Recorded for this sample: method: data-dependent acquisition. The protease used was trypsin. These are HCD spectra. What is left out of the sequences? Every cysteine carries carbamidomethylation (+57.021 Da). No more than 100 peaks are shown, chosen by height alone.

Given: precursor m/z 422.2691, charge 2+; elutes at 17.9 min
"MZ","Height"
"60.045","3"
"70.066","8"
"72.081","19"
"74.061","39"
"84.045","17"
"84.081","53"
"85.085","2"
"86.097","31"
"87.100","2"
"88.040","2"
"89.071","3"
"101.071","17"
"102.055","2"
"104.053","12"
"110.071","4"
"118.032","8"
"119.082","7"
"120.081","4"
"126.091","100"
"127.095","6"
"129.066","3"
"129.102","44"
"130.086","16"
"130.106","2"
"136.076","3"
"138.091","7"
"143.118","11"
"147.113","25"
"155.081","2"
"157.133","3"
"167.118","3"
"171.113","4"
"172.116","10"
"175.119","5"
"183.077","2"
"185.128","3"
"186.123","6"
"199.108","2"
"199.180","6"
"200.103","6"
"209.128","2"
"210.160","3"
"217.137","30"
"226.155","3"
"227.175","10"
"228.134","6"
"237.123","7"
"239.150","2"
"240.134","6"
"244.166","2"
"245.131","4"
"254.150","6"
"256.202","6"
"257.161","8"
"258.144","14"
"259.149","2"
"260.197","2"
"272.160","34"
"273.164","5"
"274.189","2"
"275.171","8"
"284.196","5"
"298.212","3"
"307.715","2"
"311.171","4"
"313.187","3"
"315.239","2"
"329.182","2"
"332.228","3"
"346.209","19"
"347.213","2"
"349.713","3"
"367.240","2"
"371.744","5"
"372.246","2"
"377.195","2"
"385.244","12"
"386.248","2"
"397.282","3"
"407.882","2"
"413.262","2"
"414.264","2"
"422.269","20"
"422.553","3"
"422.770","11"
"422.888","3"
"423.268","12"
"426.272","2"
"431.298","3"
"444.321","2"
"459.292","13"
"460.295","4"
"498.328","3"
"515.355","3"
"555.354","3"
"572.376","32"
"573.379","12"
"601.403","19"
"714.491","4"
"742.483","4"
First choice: TK[Acetyl]LLAQK (prob. 90%)
Modified residues: acetylation on K2; Chemical formula: C38H70N10O11; Explained intensity: 67%; Bonds covered: 6 of 6; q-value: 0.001; Residues whose order the peaks leave open: none
Explained peaks: [(126.091, "immonium K(ac)-17"), (84.081, "immonium K-17"), (129.102, "y1-18"), (74.061, "a1"), (272.160, "b2"), (572.376, "y5"), (86.097, "immonium L/I"), (147.113, "y1"), (422.269, "precursor^2"), (346.209, "y3"), (101.071, "immonium Q"), (84.045, "immonium Q-17"), (130.086, "y1-17"), (258.144, "y2-17"), (459.292, "y4"), (385.244, "b3"), (573.379, "y5 iso1"), (143.118, "immonium K(ac)"), (422.770, "precursor^2 iso1"), (257.161, "y2-18"), (275.171, "y2"), (127.095, "immonium K(ac)-17 iso1"), (254.150, "b2-18"), (273.164, "b2 iso1"), (371.744, "y6^2"), (742.483, "y6"), (460.295, "y4 iso1"), (298.212, "int(LLA)"), (498.328, "b4"), (555.354, "y5-17"), (397.282, "int(K[Acetyl]LL)"), (313.187, "int(LAQ)"), (347.213, "y3 iso1"), (372.246, "y6^2 iso1"), (413.262, "precursor-18^2"), (85.085, "immonium K-17 iso1"), (329.182, "y3-17"), (244.166, "a2"), (130.106, "y1-18 iso1"), (259.149, "y2-17 iso1"), (386.248, "b3 iso1"), (426.272, "int(LLAQ)"), (87.100, "immonium L/I iso1")]